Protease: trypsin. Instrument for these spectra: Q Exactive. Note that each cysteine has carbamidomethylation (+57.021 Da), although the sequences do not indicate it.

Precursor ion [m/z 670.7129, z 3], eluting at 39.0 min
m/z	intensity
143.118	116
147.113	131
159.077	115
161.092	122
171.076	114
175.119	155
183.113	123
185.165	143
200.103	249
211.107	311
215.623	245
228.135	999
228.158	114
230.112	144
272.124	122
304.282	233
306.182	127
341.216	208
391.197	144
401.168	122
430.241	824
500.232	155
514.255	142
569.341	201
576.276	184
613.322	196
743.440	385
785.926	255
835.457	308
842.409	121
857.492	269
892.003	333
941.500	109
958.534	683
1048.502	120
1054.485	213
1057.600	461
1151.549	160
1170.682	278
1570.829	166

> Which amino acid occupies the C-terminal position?
Lysine, K.

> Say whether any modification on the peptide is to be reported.
No, nothing to report.

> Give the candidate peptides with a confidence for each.
- VQIVGDDLLVTNPTRIEK, almost certain

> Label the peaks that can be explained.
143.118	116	n/a
147.113	131	y1
159.077	115	n/a
161.092	122	n/a
171.076	114	n/a
175.119	155	n/a
183.113	123	n/a
185.165	143	n/a
200.103	249	n/a
211.107	311	b2-NH3
215.623	245	n/a
228.135	999	b2
228.158	114	n/a
230.112	144	n/a
272.124	122	int(VGD)
304.282	233	n/a
306.182	127	n/a
341.216	208	b3
391.197	144	n/a
401.168	122	int(GDDL)
430.241	824	n/a
500.232	155	n/a
514.255	142	n/a
569.341	201	n/a
576.276	184	n/a
613.322	196	n/a
743.440	385	y6
785.926	255	y14(2+)
835.457	308	y15(2+)
842.409	121	n/a
857.492	269	y7
892.003	333	y16(2+)
941.500	109	y8-NH3
958.534	683	y8
1048.502	120	n/a
1054.485	213	n/a
1057.600	461	y9
1151.549	160	n/a
1170.682	278	y10
1570.829	166	y14

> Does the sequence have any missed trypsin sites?
Missed sites: 1, after R15.